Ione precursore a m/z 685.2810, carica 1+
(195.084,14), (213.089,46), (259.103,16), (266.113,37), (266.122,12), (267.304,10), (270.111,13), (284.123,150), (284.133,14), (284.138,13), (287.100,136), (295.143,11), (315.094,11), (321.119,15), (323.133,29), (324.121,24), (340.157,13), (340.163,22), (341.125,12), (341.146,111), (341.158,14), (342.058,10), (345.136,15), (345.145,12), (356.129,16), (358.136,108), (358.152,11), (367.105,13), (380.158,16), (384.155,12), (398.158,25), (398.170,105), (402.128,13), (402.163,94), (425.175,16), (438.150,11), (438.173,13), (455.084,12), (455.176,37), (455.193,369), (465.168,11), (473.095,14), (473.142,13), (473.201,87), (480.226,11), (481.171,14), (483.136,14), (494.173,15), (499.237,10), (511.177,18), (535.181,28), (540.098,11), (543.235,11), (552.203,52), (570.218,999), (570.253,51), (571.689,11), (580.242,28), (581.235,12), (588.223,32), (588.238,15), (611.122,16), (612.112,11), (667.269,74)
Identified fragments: 345.136: y4+ | 402.163: y5+ +G | 473.201: y6+ +A | 570.253: y7+ +P | 213.089: b2+ +DP | 284.123: b3+ +A | 341.146: b4+ +G | 398.170: b5+ +G | 455.193: b6+ +G | 570.218: b7+ +D | 270.111: y3-H2O+ | 384.155: y5-H2O+ | 323.133: b4-H2O+ | 380.158: b5-H2O+ | 552.203: b7-H2O+ | 667.269: prec-H2O+ | 287.100: int GGGD | 340.163: int PAGGG
Proposed peptide: DPAGGGDP
Assignment confidence: 0.99
PTMs: none | Molecular formula: C27H40N8O13 | Theoretical neutral mass: 684.2715 Da | Share of listed intensity explained: 75% | Backbone bonds with an ion: 7 of 7 | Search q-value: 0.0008

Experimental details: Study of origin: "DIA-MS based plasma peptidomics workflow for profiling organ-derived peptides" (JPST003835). In terms of species, the sample is from Mus musculus. Experimental condition: material: liver; extract: endogenous peptide extract. Keep in mind that nobody digested this sample with a protease before measuring it. Instrument used: timsTOF HT.